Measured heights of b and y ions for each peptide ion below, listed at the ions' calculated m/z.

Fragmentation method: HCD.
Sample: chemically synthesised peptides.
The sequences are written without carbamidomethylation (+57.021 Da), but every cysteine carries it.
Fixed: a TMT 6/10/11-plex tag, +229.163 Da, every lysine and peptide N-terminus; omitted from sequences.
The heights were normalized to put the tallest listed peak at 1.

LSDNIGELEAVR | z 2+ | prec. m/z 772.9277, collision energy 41
175.119		1.00 = y1
274.187		0.10 = y2
343.254		0.36 = b1
345.224		0.53 = y3
430.286		0.15 = b2
474.267		0.08 = y4
545.313		0.73 = b3
587.351		0.36 = y5
659.356		0.80 = b4
716.394		0.04 = y6
772.440		0.27 = b5
773.415		0.47 = y7
829.462		0.34 = b6
886.499		0.12 = y8
958.504		0.77 = b7
1000.542		0.67 = y9
1071.588		0.13 = b8
1115.569		0.09 = y10
1200.631		0.15 = b9
1202.601		0.29 = y11
1271.668		0.06 = b10

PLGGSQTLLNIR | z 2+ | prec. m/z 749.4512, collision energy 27
175.119		0.71 = y1
288.203		0.18 = y2
402.246		0.16 = y3
440.307		1.00 = b2
497.328		0.33 = b3
515.330		0.14 = y4
554.350		0.18 = b4
729.462		0.15 = y6
769.441		0.20 = b6
857.520		0.08 = y7
870.488		0.23 = b7
944.552		0.13 = y8
983.572		0.34 = b8
1001.574		0.23 = y9
1058.595		0.64 = y10
1096.656		0.31 = b9
1171.679		0.16 = y11
1210.699		0.18 = b10
1323.783		0.19 = b11

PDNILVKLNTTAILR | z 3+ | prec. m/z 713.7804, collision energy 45
175.119		1.00 = y1
287.190		0.04 = y5^2+
288.203		0.09 = y2
401.287		0.05 = y3
442.250		0.57 = b2
472.324		0.16 = y4
556.293		0.52 = b3
573.372		0.07 = y5
619.897		0.21 = b7^2+
629.906		0.04 = y9^2+
669.377		0.34 = b4
674.420		0.10 = y6
676.439		0.06 = b8^2+
679.440		0.03 = y10^2+
733.461		0.14 = b9^2+
735.982		0.03 = y11^2+
782.461		0.32 = b5
783.985		0.06 = b10^2+
788.462		0.13 = y7
792.524		0.02 = y12^2+
834.508		0.08 = b11^2+
849.546		0.03 = y13^2+
870.027		0.04 = b12^2+
881.529		0.20 = b6
901.547		0.16 = y8
1258.804		0.10 = y9
1357.873		0.10 = y10
1470.957		0.08 = y11

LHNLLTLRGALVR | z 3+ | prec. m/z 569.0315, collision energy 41
175.119		1.00 = y1
240.660		0.14 = b2^2+
274.187		0.05 = y2
297.682		0.89 = b3^2+
343.254		0.26 = b1
354.224		0.31 = b4^2+
387.271		0.03 = y3
392.761		0.02 = y7^2+
410.766		0.03 = b5^2+
443.285		0.05 = y8^2+
458.309		0.03 = y4
461.290		0.02 = b6^2+
480.313		0.31 = b2
499.827		0.03 = y9^2+
515.330		0.26 = y5
556.369		0.05 = y10^2+
594.356		0.26 = b3
595.882		0.06 = b8^2+
613.391		0.12 = y11^2+
624.393		0.05 = b9^2+
659.911		0.23 = b10^2+
681.920		0.25 = y12^2+
707.440		0.15 = b4
716.453		0.18 = b11^2+
765.988		0.11 = b12^2+
820.524		0.03 = b5

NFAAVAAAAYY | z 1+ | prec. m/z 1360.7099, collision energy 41
344.213		0.54 = b1
345.145		0.01 = y2
491.282		0.66 = b2
562.319		1.00 = b3
633.356		0.93 = b4
732.424		0.35 = b5
803.461		0.20 = b6
874.498		0.09 = b7

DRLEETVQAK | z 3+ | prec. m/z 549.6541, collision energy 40
224.160		0.04 = y2^2+
251.153		0.28 = b2^2+
288.189		0.03 = y3^2+
307.695		0.04 = b3^2+
345.197		0.15 = b1
372.216		0.35 = b4^2+
376.276		0.74 = y1
436.737		0.44 = b5^2+
447.313		1.00 = y2
487.261		0.42 = b6^2+
501.298		0.07 = b2
536.795		0.21 = b7^2+
575.371		0.67 = y3
600.825		0.31 = b8^2+
636.343		0.07 = b9^2+
651.883		0.09 = y9^2+
674.440		0.14 = y4
743.425		0.04 = b4
775.488		0.08 = y5
872.468		0.06 = b5
904.530		0.04 = y6
973.515		0.07 = b6
1033.573		0.01 = y7
1072.584		0.05 = b7
1146.657		0.01 = y8
1200.642		0.03 = b8